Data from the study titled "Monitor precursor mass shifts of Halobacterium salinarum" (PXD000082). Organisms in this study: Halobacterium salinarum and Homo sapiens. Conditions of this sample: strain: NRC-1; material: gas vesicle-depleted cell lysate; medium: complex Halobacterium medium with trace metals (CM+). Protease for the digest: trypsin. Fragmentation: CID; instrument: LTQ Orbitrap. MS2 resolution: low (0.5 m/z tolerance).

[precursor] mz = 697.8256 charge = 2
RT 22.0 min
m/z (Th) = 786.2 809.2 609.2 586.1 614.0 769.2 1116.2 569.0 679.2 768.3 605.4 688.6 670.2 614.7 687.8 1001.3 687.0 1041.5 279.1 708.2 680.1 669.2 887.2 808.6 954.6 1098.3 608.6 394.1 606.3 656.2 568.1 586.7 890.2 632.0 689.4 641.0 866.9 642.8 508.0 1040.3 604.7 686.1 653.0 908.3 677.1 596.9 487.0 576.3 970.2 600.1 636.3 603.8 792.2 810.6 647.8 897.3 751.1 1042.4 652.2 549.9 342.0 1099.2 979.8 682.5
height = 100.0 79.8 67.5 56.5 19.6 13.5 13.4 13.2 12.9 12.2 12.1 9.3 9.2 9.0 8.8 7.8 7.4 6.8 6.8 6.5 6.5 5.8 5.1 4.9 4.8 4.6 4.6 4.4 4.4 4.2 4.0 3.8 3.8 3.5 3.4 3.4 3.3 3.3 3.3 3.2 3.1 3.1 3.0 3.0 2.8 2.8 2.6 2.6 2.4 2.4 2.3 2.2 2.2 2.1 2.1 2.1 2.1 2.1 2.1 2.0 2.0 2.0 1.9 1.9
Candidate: VSDANVTVTNDPY (almost certain, 99%)
PTMs: none | Theoretical neutral mass: 1393.6361 Da | Backbone bonds with an ion: 7 of 12 | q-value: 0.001 | Source protein: Ornithine carbamoyltransferase, catabolic (arcB, Q48296) | Protein positions: 189-201 | Organism: Halobacterium salinarum | Peptide ends: one end was not made by the enzyme | Order taken from the database: V1-N5, P12-Y13
Labelled peaks: 279.1 is y2, 394.1 is y3, 487.0 is b5, 508.0 is y4, 568.1 is b6-18, 569.0 is b6-17, 586.1 is b6, 609.2 is y5, 669.2 is b7-18, 670.2 is b7-17, 688.6 is precursor-18^2, 708.2 is y6, 768.3 is b8-18, 769.2 is b8-17, 786.2 is b8, 792.2 is y7-17, 809.2 is y7, 887.2 is b9, 890.2 is y8-18, 908.3 is y8, 1001.3 is b10, 1098.3 is b11-18, 1116.2 is b11